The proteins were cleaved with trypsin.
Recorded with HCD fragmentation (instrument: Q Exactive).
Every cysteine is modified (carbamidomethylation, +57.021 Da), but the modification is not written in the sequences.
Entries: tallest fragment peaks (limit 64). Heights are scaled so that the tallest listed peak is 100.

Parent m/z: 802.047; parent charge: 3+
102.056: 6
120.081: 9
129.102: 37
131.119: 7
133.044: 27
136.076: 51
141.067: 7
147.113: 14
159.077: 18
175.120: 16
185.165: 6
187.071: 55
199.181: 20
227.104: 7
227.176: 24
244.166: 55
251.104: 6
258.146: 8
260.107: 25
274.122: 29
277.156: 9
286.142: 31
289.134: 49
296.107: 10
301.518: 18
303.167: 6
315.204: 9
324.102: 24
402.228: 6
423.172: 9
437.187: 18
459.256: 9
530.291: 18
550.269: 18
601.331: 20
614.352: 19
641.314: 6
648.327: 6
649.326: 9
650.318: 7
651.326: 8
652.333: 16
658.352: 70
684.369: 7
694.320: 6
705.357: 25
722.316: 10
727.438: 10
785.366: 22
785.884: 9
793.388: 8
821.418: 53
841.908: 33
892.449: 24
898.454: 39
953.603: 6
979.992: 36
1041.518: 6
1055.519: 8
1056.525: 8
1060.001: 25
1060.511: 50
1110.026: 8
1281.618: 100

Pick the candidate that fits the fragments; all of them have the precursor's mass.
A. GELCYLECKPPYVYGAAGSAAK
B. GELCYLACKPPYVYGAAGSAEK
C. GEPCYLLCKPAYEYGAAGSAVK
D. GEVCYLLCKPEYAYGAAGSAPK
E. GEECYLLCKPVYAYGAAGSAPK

GEVCYLLCKPEYAYGAAGSAPK, labeled D.

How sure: 99%
What each peak is: y1 at 147.113; y2 at 244.166; y3 at 315.204; y4 at 402.228; y5 at 459.256; y6 at 530.291; y7 at 601.331; y8 at 658.352; y9 at 821.418; y10 at 892.449; y11 at 1055.519; y13 at 1281.618; y13++ at 641.314; y14++ at 705.357; y15++ at 785.366; y16++ at 841.908; y17++ at 898.454; y18++ at 979.992; y19++ at 1060.001; b2 at 187.071; b3 at 286.142; b6 at 722.316; y1-H2O at 129.102; a2 at 159.077; a3 at 258.146; a6 at 694.320; internal LL-CO at 199.181; internal PE at 227.104; internal LL at 227.176; internal VC at 260.107; internal LC at 274.122; internal YL at 277.156; internal CK at 289.134; internal CY-CO at 296.107; internal CY at 324.102; internal VCY at 423.172; internal CYL at 437.187; internal CYLL at 550.269; Imm-E at 102.056; Imm-C(cam) at 133.044; Imm-Y at 136.076; y11 13C at 1056.525; y19++ 13C at 1060.511